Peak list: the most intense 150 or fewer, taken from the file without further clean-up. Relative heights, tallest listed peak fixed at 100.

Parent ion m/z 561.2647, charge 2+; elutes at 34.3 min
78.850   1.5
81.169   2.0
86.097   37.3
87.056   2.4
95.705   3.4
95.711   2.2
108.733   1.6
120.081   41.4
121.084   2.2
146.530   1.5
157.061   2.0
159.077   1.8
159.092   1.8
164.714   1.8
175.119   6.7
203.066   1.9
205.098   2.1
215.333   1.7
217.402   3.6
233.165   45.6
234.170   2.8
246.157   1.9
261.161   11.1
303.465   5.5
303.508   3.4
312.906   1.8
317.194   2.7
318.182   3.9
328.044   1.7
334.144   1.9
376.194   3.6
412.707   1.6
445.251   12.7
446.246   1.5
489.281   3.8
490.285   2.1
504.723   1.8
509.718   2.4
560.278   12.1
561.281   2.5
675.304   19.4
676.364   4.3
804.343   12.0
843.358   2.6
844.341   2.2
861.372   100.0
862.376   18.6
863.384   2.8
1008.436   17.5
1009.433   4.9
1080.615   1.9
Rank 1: LFGEDDQAAR (0.99)
Mods: none
Chemical formula: C47H72N14O18
Mass error: -0.0 ppm
Intensity explained: 82%
Backbone bonds with an ion: 8 of 9
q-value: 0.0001
Source protein: ATP-dependent (S)-NAD(P)H-hydrate dehydratase (Naxd, Q9VVW8)
Organism: Drosophila melanogaster
Stretches of unproven order: none
Peak identities: imm(L/I) at 86.10 | imm(F) at 120.08 | imm(F) isotope at 121.08 | y1 at 175.12 | internal FG at 205.10 | a2 at 233.17 | a2 isotope at 234.17 | y2 at 246.16 | b2 at 261.16 | y3 at 317.19 | b3 at 318.18 | y4 at 445.25 | y9++ at 504.72 | y6 at 675.30 | y7 at 804.34 | y8-H2O at 843.36 | y8-NH3 at 844.34 | y8 at 861.37 | y8 isotope at 862.38 | y8 2nd isotope at 863.38 | y9 at 1008.44 | y9 isotope at 1009.43

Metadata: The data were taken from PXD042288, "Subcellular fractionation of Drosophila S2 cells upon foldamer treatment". Species: Drosophila melanogaster. The study examines how synthetic foldamers that mimic double-stranded DNA affect the chromatin-bound proteome, with a focus on interference with the origin recognition complex. Drosophila cells were grown with 10 µM foldamer or without foldamer for 48 h, then separated into subcellular fractions for proteomic comparison. The sample: material: cultured cells; medium: Schneider's Drosophila medium; time: 48 h. Enzymatic digestion was performed using trypsin. Mass spectrometer: Q Exactive HF. Fragmentation method: HCD.